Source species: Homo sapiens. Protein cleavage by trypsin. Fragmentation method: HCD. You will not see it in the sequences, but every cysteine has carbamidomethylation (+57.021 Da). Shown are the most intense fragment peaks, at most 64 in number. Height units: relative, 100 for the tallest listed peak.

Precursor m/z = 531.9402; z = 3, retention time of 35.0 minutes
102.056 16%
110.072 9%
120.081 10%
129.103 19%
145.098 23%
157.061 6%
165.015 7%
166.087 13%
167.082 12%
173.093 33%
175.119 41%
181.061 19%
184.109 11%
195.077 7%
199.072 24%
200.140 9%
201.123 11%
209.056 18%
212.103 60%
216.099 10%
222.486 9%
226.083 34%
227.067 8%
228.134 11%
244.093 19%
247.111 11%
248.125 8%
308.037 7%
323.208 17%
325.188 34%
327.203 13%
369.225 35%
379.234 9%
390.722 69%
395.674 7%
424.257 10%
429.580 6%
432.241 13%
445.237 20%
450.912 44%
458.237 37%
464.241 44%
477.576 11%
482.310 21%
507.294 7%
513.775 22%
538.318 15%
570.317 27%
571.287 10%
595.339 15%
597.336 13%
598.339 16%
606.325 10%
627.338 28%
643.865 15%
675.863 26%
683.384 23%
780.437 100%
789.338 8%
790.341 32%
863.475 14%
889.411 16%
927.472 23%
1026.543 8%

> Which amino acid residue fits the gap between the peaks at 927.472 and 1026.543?
It works out to 99.071, which fits valine (V) (residue mass 99.068).

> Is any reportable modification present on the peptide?
Yes, the peptide is modified: oxidation on M7.

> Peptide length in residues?
Peptide length = 14 residues.

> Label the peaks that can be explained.
175.119 → y1 +R
458.237 → y4 +PAD
683.384 → y6 +PK
780.437 → y7 +P
390.722 → y7++
927.472 → y8 +M(+15.99)
464.241 → y8++
1026.543 → y9 +V
513.775 → y9++
570.317 → y10++ +L
627.338 → y11++ +N
675.863 → y12++ +P
450.912 → y12+++
244.093 → b2 +EN
863.475 → y8-CH4SO
432.241 → y8-CH4SO++
538.318 → y10-CH4SO++
595.339 → y11-CH4SO++
643.865 → y12-CH4SO++
226.083 → b2-H2O
227.067 → b2-NH3
102.056 → a1
216.099 → a2
184.109 → internal-NP-CO
200.140 → internal-NL-CO
212.103 → internal-NP
228.134 → internal-NL
247.111 → internal-VM(+15.99)
323.208 → internal-PPK
325.188 → internal-PNL
327.203 → internal-NLV
424.257 → internal-PNLV
606.325 → internal-PPKPAD

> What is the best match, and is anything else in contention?
- ENPNLVM(+15.99)PPKPADR (almost certain, 99%)